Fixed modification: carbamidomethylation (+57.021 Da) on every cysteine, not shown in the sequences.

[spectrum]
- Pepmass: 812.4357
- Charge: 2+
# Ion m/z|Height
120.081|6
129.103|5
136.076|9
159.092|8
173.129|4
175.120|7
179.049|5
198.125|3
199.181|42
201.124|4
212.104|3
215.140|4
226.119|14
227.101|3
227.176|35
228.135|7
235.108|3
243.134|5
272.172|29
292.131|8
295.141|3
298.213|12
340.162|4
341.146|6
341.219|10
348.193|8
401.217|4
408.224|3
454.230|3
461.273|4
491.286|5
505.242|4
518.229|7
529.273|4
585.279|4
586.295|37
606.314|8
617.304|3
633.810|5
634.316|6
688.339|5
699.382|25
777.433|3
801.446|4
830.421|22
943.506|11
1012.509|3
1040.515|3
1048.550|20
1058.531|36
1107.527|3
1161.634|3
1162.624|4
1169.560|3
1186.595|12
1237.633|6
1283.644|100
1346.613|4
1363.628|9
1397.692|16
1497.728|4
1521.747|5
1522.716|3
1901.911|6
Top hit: LINPQS[Formyl]LMLGQEPR
Chance of being right: 90%
PTMs: formylation on S6 | Elemental formula: C70H118N20O22S | Calculated monoisotopic mass: 1622.8450 Da | Precursor error: +7.3 ppm | Intensity explained: 69% | Species: Sordaria macrospora | Measured neutral mass: 1622.857 Da | Order not fixed by the main ion series: none
Fragment ions: 1283.64 (y11), 199.18 (a2), 586.30 (y5), 1058.53 (y9), 227.18 (b2), 272.17 (y2), 699.38 (y6), 830.42 (y7), 1397.69 (y12), 226.12 (int PQ), 1186.60 (y10), 943.51 (y8), 341.22 (b3), 228.14 (int IN), 175.12 (y1), 634.32 (y11-NH3++ iso1), 341.15 (int PQS[Formyl]), 633.81 (y11-NH3++), 401.22 (y3), 340.16 (int NPQ), 529.27 (y4), 212.10 (int NP), 1040.52 (y9-H2O), 454.23 (int PQS[Formyl]L), 227.10 (int EP), 1169.56 (y10-NH3), 198.13 (int PQ-CO)

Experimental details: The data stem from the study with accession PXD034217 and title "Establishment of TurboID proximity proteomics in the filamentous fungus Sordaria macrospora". The sample under study is from Sordaria macrospora. Mycelium ground in liquid nitrogen, lysed, SDS-denatured; biotinylated proteins enriched on Strep-Tactin Sepharose, short SDS-PAGE, in-gel trypsin digest, C18 StageTips; nanoLC C18 50 cm, Q Exactive HF, HCD, label-free quantification (MaxQuant). Conditions of this sample: material: mycelium; medium: Sordaria Westergaard's medium with 50 nM biotin and 40 mg/L arginine; time: 4 days growth; treatment: biotin boost 10 µM, 30 min; extract: biotin affinity purification (Strep-Tactin). Proteins were cut into peptides with trypsin. Run on Q Exactive HF. The software merged each recognised isotope cluster into one peak at charge 1.